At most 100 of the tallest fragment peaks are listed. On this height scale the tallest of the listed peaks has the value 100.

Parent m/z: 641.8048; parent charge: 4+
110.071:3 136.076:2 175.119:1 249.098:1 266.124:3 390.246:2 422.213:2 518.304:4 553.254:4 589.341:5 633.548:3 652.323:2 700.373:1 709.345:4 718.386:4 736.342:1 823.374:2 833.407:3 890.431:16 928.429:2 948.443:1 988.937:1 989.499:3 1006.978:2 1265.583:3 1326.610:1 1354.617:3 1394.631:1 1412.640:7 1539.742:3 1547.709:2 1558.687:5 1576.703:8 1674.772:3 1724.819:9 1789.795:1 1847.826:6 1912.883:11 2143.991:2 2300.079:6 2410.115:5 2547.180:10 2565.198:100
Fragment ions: [(110.071, "imm. H"), (136.076, "imm. Y"), (175.119, "y1"), (249.098, "b2-17"), (266.124, "b2"), (390.246, "y3"), (422.213, "b4"), (518.304, "y4"), (553.254, "b5"), (589.341, "y5"), (652.323, "b6"), (700.373, "y6-18"), (709.345, "b7"), (718.386, "y6"), (833.407, "y7"), (890.431, "y8"), (928.429, "y16^2"), (989.499, "y9"), (1354.617, "y12"), (1394.631, "b13-18"), (1412.640, "b13"), (1539.742, "y13"), (1558.687, "b14-17"), (1674.772, "b15"), (1724.819, "y15"), (1912.883, "y17"), (2410.115, "y22-17")]
Shortlist:
1) HQGVMVGMGQK(cam)DSYVGDEAQSKR (85%)
Modified residues: carbamidomethylation on K11
Mass error: -0.3 ppm
Explained intensity: 42%
Bonds covered: 17 of 22
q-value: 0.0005
Observed mass: 2563.190 Da
Residues the ladder does not order: H1-Q2, G3-V4, G9-Q10, D12-S13, S21-K22

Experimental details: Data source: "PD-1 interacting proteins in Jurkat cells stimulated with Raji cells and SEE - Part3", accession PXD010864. Sample organism: Homo sapiens. Recorded for this sample: strain: Jurkat T cells with Raji B cells; material: cell lysate; extract: Strep-Tactin affinity purification of PD-1 complexes. The digest was prepared with trypsin. The instrument was Orbitrap Fusion Lumos. Charge deconvolution was applied to those fragments whose charge was readable.